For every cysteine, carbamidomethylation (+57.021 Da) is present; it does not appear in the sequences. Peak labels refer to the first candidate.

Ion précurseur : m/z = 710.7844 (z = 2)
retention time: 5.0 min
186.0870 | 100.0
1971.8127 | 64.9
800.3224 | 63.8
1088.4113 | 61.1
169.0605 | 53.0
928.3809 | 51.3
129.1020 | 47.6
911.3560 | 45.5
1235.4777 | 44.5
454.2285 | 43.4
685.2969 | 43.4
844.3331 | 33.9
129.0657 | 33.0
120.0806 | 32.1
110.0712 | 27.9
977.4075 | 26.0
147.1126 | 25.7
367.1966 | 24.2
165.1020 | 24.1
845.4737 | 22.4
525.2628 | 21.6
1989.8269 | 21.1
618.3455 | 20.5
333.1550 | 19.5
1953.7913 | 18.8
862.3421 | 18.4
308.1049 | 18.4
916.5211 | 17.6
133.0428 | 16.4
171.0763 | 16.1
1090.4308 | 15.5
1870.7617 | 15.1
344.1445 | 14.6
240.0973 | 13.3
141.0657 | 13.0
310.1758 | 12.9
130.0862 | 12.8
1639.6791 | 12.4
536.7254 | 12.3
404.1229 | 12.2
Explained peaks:
147.1126 → y1
310.1758 → y2
367.1966 → y3
454.2285 → y4
525.2628 → y5
685.2969 → y6
800.3224 → y7
928.3809 → y8
1088.4113 → y9
1235.4777 → y10
186.0870 → b2
333.1550 → b3
129.1020 → y1-H2O
130.0862 → y1-NH3
911.3560 → y8-NH3
169.0605 → b2-NH3
308.1049 → int(FC)
404.1229 → int(CQD)
120.0806 → imm(F)
133.0428 → imm(C(cam))
Top candidate: GQFCQDCASGYK
Reliability: confident
Modified residues: only the fixed ones; Calculated mass: 1419.5547 Da; Explained intensity: 63%; Bonds covered: 10 of 11; Residues the ladder does not order: G1-Q2
Another precursor seems to contribute: EQHQHSDLDSNQTHSSGTVTSSSSTANIDDLKK, 5+, precursor 711.73. Ions: y5 618.3455, y7 845.4737, b7 862.3421, b18 1989.8269

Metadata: The proteins underwent trypsin digestion. Measurements were performed with Orbitrap Fusion Lumos as the instrument.